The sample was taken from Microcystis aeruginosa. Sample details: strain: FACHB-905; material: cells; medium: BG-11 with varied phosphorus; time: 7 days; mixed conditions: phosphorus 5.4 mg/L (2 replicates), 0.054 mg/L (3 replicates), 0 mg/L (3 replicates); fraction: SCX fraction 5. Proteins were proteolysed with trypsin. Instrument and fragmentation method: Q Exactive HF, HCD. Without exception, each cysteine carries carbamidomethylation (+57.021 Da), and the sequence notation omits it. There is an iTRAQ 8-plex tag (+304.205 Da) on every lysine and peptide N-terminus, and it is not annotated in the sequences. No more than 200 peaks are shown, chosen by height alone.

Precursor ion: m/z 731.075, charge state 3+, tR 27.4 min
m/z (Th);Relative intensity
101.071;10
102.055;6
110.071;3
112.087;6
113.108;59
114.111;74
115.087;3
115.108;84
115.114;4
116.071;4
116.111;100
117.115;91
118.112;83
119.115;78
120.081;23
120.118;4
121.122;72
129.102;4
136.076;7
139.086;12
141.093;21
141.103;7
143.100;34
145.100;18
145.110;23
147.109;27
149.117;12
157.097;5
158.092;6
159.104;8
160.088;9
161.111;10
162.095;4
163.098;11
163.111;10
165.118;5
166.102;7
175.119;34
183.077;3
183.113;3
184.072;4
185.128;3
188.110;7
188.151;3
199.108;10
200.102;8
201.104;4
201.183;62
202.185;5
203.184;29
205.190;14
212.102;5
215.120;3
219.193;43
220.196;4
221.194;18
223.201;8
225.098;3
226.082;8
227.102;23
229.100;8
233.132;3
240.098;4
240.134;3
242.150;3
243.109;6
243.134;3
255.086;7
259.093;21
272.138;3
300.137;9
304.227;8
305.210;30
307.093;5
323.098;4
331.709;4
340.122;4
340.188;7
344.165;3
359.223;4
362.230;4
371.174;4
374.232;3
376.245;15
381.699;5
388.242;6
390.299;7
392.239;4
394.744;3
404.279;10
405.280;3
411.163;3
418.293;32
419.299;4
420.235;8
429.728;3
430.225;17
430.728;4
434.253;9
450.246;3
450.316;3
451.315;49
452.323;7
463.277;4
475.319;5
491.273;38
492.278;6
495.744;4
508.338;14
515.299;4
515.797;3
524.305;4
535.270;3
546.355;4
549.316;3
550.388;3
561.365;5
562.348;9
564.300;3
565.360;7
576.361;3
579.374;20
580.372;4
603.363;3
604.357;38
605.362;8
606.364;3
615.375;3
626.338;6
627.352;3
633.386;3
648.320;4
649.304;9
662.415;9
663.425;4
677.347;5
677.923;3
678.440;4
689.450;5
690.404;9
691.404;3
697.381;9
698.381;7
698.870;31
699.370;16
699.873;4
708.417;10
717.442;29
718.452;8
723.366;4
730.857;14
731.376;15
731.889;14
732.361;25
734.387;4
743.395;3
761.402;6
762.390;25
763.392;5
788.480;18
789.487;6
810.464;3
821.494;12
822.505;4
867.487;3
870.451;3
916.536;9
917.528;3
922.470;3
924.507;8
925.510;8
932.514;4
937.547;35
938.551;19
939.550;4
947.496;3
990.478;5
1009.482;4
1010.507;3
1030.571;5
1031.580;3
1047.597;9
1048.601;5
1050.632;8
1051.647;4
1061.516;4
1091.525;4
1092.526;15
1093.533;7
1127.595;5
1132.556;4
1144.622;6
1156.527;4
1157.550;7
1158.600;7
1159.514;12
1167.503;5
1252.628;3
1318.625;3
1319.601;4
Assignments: y1 +K = 451.315; y2 +Q = 579.374; y3 +E = 708.417; y4 +L = 821.494; y6 +PE = 1047.597; y6^2 = 524.305; b1 +A = 376.245; b2 +D = 491.273; b3 +L = 604.357; b4 +L = 717.442; b5 +A = 788.480; b6 +Q = 916.536; b7 +N = 1030.571; b8 +N = 1144.622; y2-18 = 561.365; y2-17 = 562.348; y3-18 = 690.404; y6-18^2 = 515.299; b8-17 = 1127.595; a2 = 463.277; a3 = 576.361; a4 = 689.450; internal PEL = 340.188; Q immonium = 101.071; E immonium = 102.055; intact tag = 305.210; reporter = 113.108; reporter = 114.111; reporter = 115.108; reporter = 115.114; reporter = 116.111; reporter = 117.115; reporter = 118.112; reporter = 119.115; reporter = 120.118; reporter = 121.122; y1 13C = 452.323; b2 13C = 492.278; y6-18^2 13C = 515.797; b3 13C = 605.362; b3 13C2 = 606.364; y3-18 13C = 691.404; b4 13C = 718.452; b5 13C = 789.487; y4 13C = 822.505; b7 13C = 1031.580; y6 13C = 1048.601
Putative peptide: ADLLAQNNPELEQK 0.99
Modifications: only the fixed ones; Elemental formula: C81[13C]14H159N25[15N]2O31; Calculated monoisotopic mass: 2190.2106 Da; Intensity explained: 45%; Cleavages seen: 12 of 13; Protein: Uncharacterized protein (MAE_17450, B0JW87); Measured neutral mass: 2190.203 Da; Order not shown by the fragments: P9-E10